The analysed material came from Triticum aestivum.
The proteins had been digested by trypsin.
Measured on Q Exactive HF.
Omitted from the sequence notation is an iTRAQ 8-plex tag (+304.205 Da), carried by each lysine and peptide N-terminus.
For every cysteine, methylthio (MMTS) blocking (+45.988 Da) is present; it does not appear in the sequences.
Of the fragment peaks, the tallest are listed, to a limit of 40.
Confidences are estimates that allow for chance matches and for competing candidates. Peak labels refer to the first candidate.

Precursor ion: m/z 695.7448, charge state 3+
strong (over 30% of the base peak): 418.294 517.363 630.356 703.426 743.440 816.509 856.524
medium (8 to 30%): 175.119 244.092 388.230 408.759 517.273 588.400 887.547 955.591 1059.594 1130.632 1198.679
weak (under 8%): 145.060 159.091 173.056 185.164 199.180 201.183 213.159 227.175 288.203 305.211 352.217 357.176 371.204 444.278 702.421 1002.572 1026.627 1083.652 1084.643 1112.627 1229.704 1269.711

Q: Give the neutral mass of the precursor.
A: Neutral mass: 2084.213 Da; formula: (m/z − 1.00728) × 3.

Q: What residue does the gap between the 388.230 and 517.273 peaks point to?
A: The spacing of 129.043 matches glutamate (E), whose residue mass is 129.043.

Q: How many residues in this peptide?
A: 17 residues long.

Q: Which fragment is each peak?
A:
145.060: int(N[Deamidated]G-CO)
173.056: int(N[Deamidated]G)
175.119: y1
185.164: int(VL-CO)
199.180: int(LL-CO)
213.159: int(VL)
227.175: int(LL)
244.092: int(EN)
305.211: whole tag
357.176: int(LEN)
371.204: y3-NH3
388.230: y3
418.294: b1
517.273: y4
517.363: b2
588.400: b3
630.356: y5
703.426: b4
743.440: y6
816.509: b5
856.524: y7
887.547: b6
955.591: y8
1002.572: b7
1026.627: y9
1059.594: b8
1083.652: y10
1112.627: b9-H2O
1130.632: b9
1198.679: y11
1229.704: b10
1269.711: y12

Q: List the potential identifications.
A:
1) LVADLAN[Deamidated]GAVLLLENVR - 99%

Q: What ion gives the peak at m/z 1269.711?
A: The ion at m/z 1269.711 is y12, corresponding to the last 12 residues (ANGAVLLLENVR), charge 1+.

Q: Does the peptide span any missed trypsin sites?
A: None present.

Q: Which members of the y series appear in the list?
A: y1, y3, y4, y5, y6, y7, y8, y9, y10, y11 and y12.